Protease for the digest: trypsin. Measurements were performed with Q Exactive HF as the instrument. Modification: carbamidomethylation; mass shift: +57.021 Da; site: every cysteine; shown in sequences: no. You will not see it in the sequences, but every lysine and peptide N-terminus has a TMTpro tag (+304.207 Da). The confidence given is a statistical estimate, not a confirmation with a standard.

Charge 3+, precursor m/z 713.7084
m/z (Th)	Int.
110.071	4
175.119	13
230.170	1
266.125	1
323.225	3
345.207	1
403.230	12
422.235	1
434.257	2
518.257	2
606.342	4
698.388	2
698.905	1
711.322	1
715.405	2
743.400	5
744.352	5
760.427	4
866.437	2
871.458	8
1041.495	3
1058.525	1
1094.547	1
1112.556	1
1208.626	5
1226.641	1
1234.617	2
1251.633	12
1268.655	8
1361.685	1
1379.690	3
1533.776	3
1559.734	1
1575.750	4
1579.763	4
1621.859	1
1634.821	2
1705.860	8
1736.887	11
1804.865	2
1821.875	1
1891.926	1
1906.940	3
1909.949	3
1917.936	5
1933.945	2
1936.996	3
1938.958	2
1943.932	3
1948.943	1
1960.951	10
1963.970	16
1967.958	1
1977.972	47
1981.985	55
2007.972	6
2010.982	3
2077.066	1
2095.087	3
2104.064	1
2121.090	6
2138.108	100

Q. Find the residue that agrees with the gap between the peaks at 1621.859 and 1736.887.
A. The difference is 115.028, which corresponds to aspartate (D), residue mass 115.027.

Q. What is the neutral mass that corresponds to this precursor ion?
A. Mass (neutral) 2138.103 Da, computed as (m/z − 1.00728) × 3.

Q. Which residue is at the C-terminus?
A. R, that is, arginine.

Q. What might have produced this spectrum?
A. EATHQPLGTRPEDVER - 0.99

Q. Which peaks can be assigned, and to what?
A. 175.119 [y1]; 403.230 [y3]; 518.257 [y4]; 744.352 [y6]; 1058.525 [y9]; 1268.655 [y11]; 1533.776 [y13]; 1634.821 [y14]; 1705.860 [y15]; 434.257 [b1]; 606.342 [b3]; 743.400 [b4]; 871.458 [b5]; 698.388 [b10(2+)]; 1621.859 [b12]; 1736.887 [b13]; 1041.495 [y9-17]; 1251.633 [y11-17]; 1379.690 [y12-17]; 715.405 [a4]; 110.071 [immonium H]

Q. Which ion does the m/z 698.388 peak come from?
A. For m/z 698.388, the assignment is b10(2+): the first 10 residues (EATHQPLGTR), charge 2+.